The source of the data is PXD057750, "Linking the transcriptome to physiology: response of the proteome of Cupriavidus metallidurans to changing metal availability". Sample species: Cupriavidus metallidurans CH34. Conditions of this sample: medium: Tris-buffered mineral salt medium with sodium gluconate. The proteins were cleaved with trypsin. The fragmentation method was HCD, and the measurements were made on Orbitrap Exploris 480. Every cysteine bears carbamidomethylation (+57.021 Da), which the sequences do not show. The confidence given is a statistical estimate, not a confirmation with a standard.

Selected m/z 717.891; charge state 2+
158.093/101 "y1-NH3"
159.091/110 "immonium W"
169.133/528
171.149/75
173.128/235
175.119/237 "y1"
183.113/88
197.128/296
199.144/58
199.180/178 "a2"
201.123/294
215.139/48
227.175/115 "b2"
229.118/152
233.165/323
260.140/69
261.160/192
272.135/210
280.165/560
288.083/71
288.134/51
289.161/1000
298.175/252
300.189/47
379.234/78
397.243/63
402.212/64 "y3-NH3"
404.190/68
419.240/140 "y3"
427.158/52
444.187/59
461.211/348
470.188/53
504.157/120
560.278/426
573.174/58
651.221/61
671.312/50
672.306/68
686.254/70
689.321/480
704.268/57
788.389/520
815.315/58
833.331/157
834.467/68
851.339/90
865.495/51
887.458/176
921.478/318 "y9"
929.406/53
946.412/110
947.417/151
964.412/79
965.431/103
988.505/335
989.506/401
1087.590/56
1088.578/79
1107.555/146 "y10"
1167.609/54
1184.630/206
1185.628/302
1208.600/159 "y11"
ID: ILTWSGSTGIPFR (high, 90%)
Mods: none; Elemental formula: C67H103N17O18; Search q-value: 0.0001; Source protein: Type-4 fimbrial biogenesis pilY1-related protein (Rmet_0192, Q1LRZ8); Location: 467-479; Neutral mass: 1433.767 Da
Further peaks fit a co-eluting peptide: IFTDDGDSIPVTVVEVGDNR (3+), giving b2 = 261.16; y2 = 289.16; y3 = 404.19; y4 = 461.21; y5 = 560.28; y6 = 689.32; y7 = 788.39; b8 = 851.34; y8 = 887.46; y9 = 988.51; y11 = 1184.63